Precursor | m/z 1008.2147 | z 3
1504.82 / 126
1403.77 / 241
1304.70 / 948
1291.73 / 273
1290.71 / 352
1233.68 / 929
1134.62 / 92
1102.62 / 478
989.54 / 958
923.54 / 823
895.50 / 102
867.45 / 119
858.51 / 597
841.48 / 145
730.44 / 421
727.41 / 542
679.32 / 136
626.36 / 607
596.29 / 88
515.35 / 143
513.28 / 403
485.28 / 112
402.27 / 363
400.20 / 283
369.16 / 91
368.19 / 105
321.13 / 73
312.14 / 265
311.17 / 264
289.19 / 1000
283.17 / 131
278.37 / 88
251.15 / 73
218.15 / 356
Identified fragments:
  218.15 y2
  251.15 internal HL
  289.19 y3
  311.17 internal VPGG
  368.19 internal PGGVG
  400.20 b3
  402.27 y4
  485.28 a4
  513.28 b4
  515.35 y5
  626.36 b5
  727.41 b6
  730.44 y7
  841.48 y8-NH3
  858.51 y8
  923.54 b8
  989.54 y9
  1102.62 y10
  1134.62 b11
  1233.68 b12
  1290.71 b13
  1304.70 y12
  1403.77 y13
  1504.82 y14
Sequence: YVHLITPVPGGVGPMTVAMLMQNTLIAAK - 99%
Mods: none
Molecular formula: C137H228N34O36S3
Monoisotopic mass: 3021.6218 Da
Explained intensity: 88%
Cleavages seen: 19 of 28
Source protein: C-1-tetrahydrofolate synthase, cytoplasmic (ADE3, P07245)
Taxon: Saccharomyces cerevisiae
Residues the ladder does not order: Y1-H3, P7-V8, P9-G11, P14-M15, A18-M19, N23-T24, A28-K29

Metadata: The sample comes from Saccharomyces cerevisiae. Experimental condition: strain: BY4741; material: cells; genotype: MAK3-protein A tagged; treatment: bait Mak3p (NatC); extract: IgG affinity purification of translating ribosomes (sel-TRAP). Enzyme: trypsin. Instrument and fragmentation method: Q Exactive, HCD.